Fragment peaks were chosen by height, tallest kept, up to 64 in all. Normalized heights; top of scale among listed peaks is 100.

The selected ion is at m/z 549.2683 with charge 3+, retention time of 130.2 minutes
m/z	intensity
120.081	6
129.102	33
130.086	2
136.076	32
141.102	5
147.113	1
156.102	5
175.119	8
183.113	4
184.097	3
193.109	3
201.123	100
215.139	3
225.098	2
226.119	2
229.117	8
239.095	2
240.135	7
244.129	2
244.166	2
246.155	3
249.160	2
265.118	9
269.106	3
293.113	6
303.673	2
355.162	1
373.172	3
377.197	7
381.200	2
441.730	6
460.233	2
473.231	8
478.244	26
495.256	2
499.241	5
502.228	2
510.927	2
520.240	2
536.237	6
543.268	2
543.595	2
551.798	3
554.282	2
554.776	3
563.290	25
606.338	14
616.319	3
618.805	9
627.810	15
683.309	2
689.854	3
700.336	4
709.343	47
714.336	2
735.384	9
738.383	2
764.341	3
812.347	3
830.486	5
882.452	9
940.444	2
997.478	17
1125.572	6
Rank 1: DIYEKDFEKTMAR
Match confidence: 99%
Modifications: none; Calculated monoisotopic mass: 1644.7818 Da; Mass error: +0.8 ppm; Intensity explained: 79%; Backbone bonds with an ion: 12 of 12; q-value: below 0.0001; Protein: Cell cycle protein GpsB (gpsB, Q99U42); Observed mass: 1644.783 Da
Assigned peaks: 120.081 is imm(F); 136.076 is imm(Y); 175.119 is y_1; 201.123 is a_2; 229.117 is b_2; 244.129 is KD internal; 246.155 is y_2; 265.118 is YE-CO internal; 293.113 is YE internal; 303.673 is y_5++; 355.162 is EKD-H2O internal; 373.172 is EKD internal; 377.197 is y_3; 441.730 is y_7++; 460.233 is y_4-H2O; 473.231 is y_11+++; 478.244 is y_4; 499.241 is y_8++; 510.927 is y_12+++; 520.240 is EKDF internal; 536.237 is YEKD internal; 543.268 is precursor-H2O+++; 543.595 is precursor-NH3+++; 554.282 is y_9-H2O++; 554.776 is y_9-NH3++; 563.290 is y_9++; 606.338 is y_5; 618.805 is y_10-H2O++; 627.810 is y_10++; 700.336 is y_11-H2O++; 709.343 is y_11++; 735.384 is y_6; 764.341 is b_6; 882.452 is y_7; 997.478 is y_8; 1125.572 is y_9

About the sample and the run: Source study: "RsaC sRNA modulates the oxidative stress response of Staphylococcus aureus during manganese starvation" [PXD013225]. Sample source (organism): Staphylococcus aureus. The sample: material: cytoplasmic proteins; method: label-free nanoLC-MS/MS. Peptides were generated by digestion with trypsin.